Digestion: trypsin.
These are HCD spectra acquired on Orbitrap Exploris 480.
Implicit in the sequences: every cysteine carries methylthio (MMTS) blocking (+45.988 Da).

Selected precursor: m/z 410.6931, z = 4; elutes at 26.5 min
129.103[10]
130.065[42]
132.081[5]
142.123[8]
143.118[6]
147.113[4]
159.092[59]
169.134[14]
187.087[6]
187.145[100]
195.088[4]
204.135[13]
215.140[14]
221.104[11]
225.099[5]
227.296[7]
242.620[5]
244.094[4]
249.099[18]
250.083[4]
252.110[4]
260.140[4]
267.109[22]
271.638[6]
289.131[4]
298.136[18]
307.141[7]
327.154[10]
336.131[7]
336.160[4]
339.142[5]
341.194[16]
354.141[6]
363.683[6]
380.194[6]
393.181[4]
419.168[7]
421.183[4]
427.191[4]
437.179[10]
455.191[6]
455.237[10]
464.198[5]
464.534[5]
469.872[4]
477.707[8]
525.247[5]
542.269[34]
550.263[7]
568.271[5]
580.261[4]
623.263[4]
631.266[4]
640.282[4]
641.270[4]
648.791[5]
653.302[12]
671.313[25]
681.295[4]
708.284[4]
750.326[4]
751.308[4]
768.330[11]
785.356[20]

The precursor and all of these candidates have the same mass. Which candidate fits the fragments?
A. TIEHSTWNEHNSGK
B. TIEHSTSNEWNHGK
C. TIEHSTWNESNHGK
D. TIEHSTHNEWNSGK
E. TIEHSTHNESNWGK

C = TIEHSTWNESNHGK. Count of matched b and y ions: 12 for A, 8 for B, 14 for C, 6 for D and 6 for E.

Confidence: 99%
Assigned peaks: 147.11 is y1, 204.14 is y2, 341.19 is y3, 455.24 is y4, 542.27 is y5, 271.64 is y5++, 671.31 is y6, 336.16 is y6++, 785.36 is y7, 393.18 is y7++, 580.26 is y10++, 648.79 is y11++, 215.14 is b2, 568.27 is b5, 129.10 is y1-H2O, 525.25 is y5-NH3, 653.30 is y6-H2O, 327.15 is y6-H2O++, 768.33 is y7-NH3, 477.71 is y8-NH3++, 640.28 is y11-NH3++, 550.26 is b5-H2O, 187.15 is a2, 195.09 is internal HG, 225.10 is internal HS, 244.09 is internal NE, 249.10 is internal EH-H2O, 252.11 is internal NH, 267.11 is internal EH, 336.13 is internal EHS-H2O, 339.14 is internal SNH, 354.14 is internal EHS, 380.19 is internal IEH, 455.19 is internal EHST, 159.09 is imm W